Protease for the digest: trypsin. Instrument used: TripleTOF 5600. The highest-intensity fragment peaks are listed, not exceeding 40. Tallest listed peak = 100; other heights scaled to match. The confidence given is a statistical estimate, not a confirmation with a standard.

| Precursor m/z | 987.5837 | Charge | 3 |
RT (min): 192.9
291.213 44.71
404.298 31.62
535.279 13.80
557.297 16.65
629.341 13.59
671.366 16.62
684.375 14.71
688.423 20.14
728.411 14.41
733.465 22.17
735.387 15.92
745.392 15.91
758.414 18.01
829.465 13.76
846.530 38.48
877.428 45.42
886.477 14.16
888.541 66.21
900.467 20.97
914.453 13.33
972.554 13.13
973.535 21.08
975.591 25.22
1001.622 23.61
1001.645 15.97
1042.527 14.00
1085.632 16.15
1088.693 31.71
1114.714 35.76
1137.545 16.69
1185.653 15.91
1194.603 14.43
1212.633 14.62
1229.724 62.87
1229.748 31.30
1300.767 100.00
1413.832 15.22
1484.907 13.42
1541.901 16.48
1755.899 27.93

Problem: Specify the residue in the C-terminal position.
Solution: It is lysine (K).

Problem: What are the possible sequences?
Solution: [iTRAQ4plex]-ALSK[iTRAQ4plex]AEILDAIAGMTVLELSELIK[iTRAQ4plex] - high, 99%

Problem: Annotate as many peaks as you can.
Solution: 1300.767 b10, 888.541 b6, 1229.724 b9, 291.213 y1, 846.530 y6, 1114.714 b8, 404.298 y2, 975.591 y7, 1001.622 b7, 733.465 y5, 1541.901 b13, 1413.832 b11, 1484.907 b12

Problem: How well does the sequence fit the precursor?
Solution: +1.6 ppm, based on a calculated m/z of 987.5821.

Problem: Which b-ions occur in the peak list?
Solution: b6, b7, b8, b9, b10, b11, b12 and b13.

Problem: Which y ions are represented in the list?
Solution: y1, y2, y5, y6 and y7.

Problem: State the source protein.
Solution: Large ribosomal subunit protein bL12 (rplL, B5ELX1), residues 2 to 25.